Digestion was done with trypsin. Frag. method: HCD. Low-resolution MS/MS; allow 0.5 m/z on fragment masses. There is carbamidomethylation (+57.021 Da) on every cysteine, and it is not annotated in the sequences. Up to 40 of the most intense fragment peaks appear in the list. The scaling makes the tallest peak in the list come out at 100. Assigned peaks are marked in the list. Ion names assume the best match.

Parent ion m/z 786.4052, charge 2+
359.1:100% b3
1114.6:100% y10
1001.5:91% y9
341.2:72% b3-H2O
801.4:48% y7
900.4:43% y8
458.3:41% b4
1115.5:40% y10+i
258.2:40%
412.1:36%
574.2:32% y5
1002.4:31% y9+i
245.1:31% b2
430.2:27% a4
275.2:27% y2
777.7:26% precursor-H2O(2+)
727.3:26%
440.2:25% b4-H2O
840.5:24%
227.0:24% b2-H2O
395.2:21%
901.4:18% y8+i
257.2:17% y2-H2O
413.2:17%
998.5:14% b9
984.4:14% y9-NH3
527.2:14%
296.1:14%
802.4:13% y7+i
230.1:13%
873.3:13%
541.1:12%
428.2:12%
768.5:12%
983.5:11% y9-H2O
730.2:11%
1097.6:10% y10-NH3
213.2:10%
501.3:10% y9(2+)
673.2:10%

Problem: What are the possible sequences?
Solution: EDNVLTVARPSDQK
Certainty: almost certain

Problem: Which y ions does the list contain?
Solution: y2, y5, y7, y8, y9 and y10.

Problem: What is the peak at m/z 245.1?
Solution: m/z 245.1, ion b2, the first 2 residues (ED), charge 1+.

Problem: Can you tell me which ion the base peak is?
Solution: The ion observed at m/z 359.1 is b3. It represents the first 3 residues (EDN), charge 1+.